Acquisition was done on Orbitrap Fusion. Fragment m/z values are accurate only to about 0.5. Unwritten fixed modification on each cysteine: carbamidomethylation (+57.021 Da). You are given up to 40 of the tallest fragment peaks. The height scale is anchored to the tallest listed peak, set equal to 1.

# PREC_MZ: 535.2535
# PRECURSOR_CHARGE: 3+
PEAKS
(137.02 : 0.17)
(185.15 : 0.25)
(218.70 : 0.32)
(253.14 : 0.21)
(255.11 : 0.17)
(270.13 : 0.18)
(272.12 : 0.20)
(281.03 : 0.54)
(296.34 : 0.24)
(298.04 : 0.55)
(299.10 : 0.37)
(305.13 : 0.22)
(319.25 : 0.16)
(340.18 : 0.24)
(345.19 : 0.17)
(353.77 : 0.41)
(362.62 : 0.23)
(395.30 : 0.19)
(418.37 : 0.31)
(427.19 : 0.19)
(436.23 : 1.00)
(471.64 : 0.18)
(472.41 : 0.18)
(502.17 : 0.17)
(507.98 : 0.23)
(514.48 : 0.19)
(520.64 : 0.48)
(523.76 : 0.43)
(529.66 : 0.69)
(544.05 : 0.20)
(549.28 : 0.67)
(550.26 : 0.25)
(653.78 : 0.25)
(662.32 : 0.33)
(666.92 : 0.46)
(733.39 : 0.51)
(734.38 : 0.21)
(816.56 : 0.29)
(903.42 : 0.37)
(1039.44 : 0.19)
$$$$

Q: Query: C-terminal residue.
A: Arginine, written R.

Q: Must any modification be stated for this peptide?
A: Yes - oxidation on M7 and a heavy SILAC label on R13.

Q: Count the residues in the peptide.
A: Residue count: 13.

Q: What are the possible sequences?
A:
- CHTTHSM[+15.9949]ALIHNR[+10.0083] - confident

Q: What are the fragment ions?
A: {"y1": 185.15, "y2": 299.10, "y3": 436.23, "y3^2": 218.70, "y4": 549.28, "y5": 662.32, "y6": 733.39, "b2": 298.04, "b5^2": 319.25, "b6^2": 362.62, "b8^2": 471.64, "b6-H2O^2": 353.77, "b7-H2O^2": 427.19, "a2": 270.13, "y11^2 or b11^2": 653.78, "y4+i": 550.26, "y6+i": 734.38}

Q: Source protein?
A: DNA replication licensing factor MCM4 (MCM4, P33991), residues 331 to 343.

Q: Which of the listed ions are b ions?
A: b2, b5, b6 and b8.